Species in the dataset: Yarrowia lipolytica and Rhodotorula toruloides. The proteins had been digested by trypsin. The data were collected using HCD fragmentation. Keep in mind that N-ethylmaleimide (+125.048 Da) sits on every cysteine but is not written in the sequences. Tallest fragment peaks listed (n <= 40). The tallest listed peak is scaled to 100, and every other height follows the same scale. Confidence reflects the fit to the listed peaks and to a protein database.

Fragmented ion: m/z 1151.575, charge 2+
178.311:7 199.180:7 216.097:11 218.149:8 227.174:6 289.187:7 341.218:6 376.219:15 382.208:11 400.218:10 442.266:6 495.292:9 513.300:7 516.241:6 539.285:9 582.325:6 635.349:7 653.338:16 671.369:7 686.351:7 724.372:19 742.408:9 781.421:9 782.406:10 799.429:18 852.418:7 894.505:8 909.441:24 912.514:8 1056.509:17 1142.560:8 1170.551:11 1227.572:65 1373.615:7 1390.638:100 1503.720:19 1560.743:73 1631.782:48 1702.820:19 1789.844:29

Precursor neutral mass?
2301.135 Da, found by subtracting 1.00728 from the m/z and multiplying the difference by 2.

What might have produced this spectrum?
IINTASAAGIYGNFGQANYSAAK (99%)

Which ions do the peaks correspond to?
199.18: a2, 216.10: int. NT, 218.15: y2, 227.17: b2, 289.19: y3, 341.22: b3, 376.22: y4, 400.22: int. INTA, 442.27: b4, 495.29: b5-H2O, 513.30: b5, 539.29: y5, 582.33: b6-H2O, 671.37: b7, 742.41: b8, 781.42: b9-H2O, 782.41: b9-NH3, 799.43: b9, 852.42: y8, 894.51: b10-H2O, 909.44: y9, 912.51: b10, 1056.51: y10, 1142.56: p-H2O^2+, 1170.55: y11, 1227.57: y12, 1373.62: y13-NH3, 1390.64: y13, 1503.72: y14, 1560.74: y15, 1631.78: y16, 1702.82: y17, 1789.84: y18

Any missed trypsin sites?
Missed cleavages: none.

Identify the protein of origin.
Multifunctional beta-oxidation protein (Rt10032_c25g6750, A0A511KQV6, Rhodotorula toruloides), residues 1004 to 1026; number of other genes with the same peptide: 3.

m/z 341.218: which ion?
The peak at m/z 341.218 is b3: the first 3 residues (IIN), charge 1+.